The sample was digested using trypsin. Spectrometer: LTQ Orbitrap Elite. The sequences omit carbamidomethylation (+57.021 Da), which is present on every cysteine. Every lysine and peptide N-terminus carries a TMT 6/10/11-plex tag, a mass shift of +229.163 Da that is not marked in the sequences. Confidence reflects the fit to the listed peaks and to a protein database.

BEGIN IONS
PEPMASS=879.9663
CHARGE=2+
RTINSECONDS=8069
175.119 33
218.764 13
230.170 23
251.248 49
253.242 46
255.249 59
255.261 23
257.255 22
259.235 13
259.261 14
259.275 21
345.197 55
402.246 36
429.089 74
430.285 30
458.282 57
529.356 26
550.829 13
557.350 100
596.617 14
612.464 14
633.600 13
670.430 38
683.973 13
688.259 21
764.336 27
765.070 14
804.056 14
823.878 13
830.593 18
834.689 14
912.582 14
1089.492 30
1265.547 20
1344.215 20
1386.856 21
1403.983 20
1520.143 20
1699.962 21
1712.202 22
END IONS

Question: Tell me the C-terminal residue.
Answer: Arginine, written R.

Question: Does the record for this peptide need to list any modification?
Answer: None to report.

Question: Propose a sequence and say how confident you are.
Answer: DLVLPLDCSDVQR
Reliability: confident

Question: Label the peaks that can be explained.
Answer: 175.119 -> y1, 230.170 -> whole tag, 345.197 -> b1, 402.246 -> y3, 430.285 -> a2, 458.282 -> b2, 529.356 -> a3, 557.350 -> b3, 670.430 -> b4, 688.259 -> internal PLDCSD, 764.336 -> y6, 1089.492 -> y9

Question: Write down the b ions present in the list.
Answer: b1, b2, b3 and b4.